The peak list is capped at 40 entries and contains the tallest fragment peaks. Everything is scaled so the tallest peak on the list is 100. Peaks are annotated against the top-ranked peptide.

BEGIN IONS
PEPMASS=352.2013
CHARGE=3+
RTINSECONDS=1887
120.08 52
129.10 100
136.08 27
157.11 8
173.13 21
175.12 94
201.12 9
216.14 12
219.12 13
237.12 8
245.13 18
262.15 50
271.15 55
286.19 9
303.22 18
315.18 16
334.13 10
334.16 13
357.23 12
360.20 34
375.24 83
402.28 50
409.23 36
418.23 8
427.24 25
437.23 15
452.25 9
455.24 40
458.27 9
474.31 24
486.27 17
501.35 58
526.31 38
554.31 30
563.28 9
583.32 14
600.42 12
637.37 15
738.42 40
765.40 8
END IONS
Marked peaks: 175.12 (y1), 262.15 (y2), 375.24 (y3), 474.31 (y4), 637.37 (y5), 738.42 (y6), 418.23 (b4), 157.11 (y1-H2O), 245.13 (y2-NH3), 357.23 (y3-H2O), 563.28 (b5-H2O), 136.08 (immonium Y)
Proposed peptide: TSKTYVISR
Probability: 99%
Runners-up: -
PTMs: none | Molecular formula: C46H79N13O15 | Precursor mass error: +0.2 ppm | Backbone bonds with an ion: 6 of 8 | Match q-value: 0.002 | Taxon: Homo sapiens | Precursor neutral mass: 1053.582 Da | Order taken from the database: T1-K3

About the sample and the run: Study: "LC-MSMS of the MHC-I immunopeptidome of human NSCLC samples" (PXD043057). The material is from Homo sapiens. Sample conditions: material: lung tumor tissue; clinical group: non-small cell lung carcinoma; extract: MHC class I immunoprecipitation (W6/32), eluted peptides. A protease was not used on the sample before the peptides were measured. The mass spectrometer was orbitrap.